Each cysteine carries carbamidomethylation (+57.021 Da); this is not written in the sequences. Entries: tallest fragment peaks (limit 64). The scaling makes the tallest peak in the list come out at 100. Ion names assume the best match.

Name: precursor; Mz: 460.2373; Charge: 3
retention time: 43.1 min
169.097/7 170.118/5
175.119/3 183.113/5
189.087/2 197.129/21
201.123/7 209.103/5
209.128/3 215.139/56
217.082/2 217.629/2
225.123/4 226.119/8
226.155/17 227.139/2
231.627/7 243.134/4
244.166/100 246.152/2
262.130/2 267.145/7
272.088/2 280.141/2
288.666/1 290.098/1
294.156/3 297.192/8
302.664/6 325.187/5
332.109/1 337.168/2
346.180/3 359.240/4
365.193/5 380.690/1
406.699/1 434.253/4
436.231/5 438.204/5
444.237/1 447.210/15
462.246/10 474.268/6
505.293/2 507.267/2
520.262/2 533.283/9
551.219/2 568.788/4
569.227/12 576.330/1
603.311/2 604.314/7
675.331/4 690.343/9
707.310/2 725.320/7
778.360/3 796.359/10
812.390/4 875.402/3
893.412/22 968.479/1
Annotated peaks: [(244.166, "y2"), (675.331, "y7"), (812.390, "y8"), (406.699, "y8^2+"), (968.479, "y10"), (520.262, "y11^2+"), (568.788, "y12^2+"), (243.134, "b2"), (226.155, "y2-18"), (227.139, "y2-17"), (225.123, "b2-18"), (215.139, "a2"), (226.119, "int(PAG)"), (272.088, "int(SSD-18)"), (280.141, "int(HAA)"), (290.098, "int(SSD)"), (294.156, "int(GVH)"), (325.187, "int(PAGV)"), (365.193, "int(AGVH)"), (462.246, "int(PAGVH)"), (533.283, "int(PAGVHA)")]
Top hit: EIPAGVHAASSDPK, probable
Mods: none
Calculated monoisotopic mass: 1377.6888 Da
Mass error: +0.9 ppm
Intensity explained: 52%
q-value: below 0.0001
Source protein: Saccharopine dehydrogenase, putative (SPO3309, Q5LNA3)
Residues: 344-357
Observed mass: 1377.690 Da

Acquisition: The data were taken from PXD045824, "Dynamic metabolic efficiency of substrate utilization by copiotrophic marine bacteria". The study covers Alteromonas macleodii and Ruegeria pomeroyi DSS-3. Sample details: strain: DSS-3; material: cells; medium: acetate. Digestion of the proteins employed trypsin. The spectra were recorded on Orbitrap Fusion.